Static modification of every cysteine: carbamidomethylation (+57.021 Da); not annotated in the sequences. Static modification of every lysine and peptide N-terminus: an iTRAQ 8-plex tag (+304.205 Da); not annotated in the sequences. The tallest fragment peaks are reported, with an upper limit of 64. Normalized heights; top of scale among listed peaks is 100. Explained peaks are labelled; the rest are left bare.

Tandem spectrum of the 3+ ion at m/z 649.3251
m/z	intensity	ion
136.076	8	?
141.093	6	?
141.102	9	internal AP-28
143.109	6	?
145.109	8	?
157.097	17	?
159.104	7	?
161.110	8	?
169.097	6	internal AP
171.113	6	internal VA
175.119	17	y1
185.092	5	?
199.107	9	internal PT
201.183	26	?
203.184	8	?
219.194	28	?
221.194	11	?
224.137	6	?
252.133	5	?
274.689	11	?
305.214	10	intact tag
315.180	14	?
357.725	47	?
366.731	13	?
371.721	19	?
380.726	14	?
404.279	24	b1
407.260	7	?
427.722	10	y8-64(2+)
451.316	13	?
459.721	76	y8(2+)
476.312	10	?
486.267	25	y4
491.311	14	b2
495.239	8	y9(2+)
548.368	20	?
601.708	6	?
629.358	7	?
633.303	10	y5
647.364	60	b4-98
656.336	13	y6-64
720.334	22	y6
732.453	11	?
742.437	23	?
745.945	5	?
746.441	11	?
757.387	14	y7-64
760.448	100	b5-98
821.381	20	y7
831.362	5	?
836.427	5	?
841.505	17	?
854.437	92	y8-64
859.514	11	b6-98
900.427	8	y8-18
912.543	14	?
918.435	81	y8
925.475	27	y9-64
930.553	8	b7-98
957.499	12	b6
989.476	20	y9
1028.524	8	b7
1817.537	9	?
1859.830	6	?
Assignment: VSSS(ph)IVAPTSM(ox)PVDR
Match confidence: 55%
Other possibilities: VSS(ph)SIVAPTSM(ox)PVDR [45%]

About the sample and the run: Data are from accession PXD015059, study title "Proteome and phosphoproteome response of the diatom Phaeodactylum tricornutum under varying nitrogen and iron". The specimen is from Phaeodactylum tricornutum. Sample conditions: material: cells; fraction: fraction 2. Measurements were performed with LTQ Orbitrap Velos as the instrument.